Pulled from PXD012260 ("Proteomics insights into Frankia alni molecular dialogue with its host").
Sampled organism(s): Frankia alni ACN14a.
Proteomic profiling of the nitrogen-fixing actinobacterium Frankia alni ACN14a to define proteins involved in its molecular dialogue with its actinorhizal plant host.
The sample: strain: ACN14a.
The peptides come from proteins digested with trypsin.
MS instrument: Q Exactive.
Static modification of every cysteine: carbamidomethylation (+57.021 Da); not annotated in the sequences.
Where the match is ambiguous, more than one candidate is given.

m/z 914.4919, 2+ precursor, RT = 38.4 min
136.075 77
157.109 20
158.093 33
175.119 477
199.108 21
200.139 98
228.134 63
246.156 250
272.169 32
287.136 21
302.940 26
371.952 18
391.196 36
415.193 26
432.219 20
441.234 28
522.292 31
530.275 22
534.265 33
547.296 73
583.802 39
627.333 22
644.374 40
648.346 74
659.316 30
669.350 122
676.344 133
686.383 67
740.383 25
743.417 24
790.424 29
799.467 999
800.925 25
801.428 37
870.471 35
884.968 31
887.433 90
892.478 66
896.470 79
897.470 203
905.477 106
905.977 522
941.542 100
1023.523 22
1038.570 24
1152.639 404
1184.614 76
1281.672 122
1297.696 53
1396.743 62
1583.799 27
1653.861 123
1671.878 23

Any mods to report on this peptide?
No, nothing to report.

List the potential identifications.
1. NLYREPNPTVLVQER, firm

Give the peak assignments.
136.075 → Imm-Y
157.109 → y1-H2O+
158.093 → y1-NH3+
175.119 → y1+
199.108 → internal PT
200.139 → a2+
228.134 → b2+
287.136 → y2-NH3+
391.196 → b3+
415.193 → y3-NH3+
432.219 → y3+
530.275 → b4-NH3+
534.265 → b9-H2O++
547.296 → b4+
583.802 → b10-H2O++
644.374 → y5+
648.346 → a5+
659.316 → b5-NH3+
676.344 → b5+
800.925 → y13++
801.428 → y13++ M+1
887.433 → b7+
905.477 → precursor-H2O++
905.977 → precursor-NH3++
941.542 → y8+
1038.570 → y9-NH3+
1152.639 → y10+
1184.614 → b10+
1281.672 → y11+
1297.696 → b11+
1396.743 → b12+
1583.799 → y13-NH3+
1653.861 → b14+

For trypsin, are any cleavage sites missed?
n = 1; after R4.

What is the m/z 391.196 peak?
Ion: b3+. m/z: 391.196. Corresponds to the first 3 residues (NLY), charge 1+.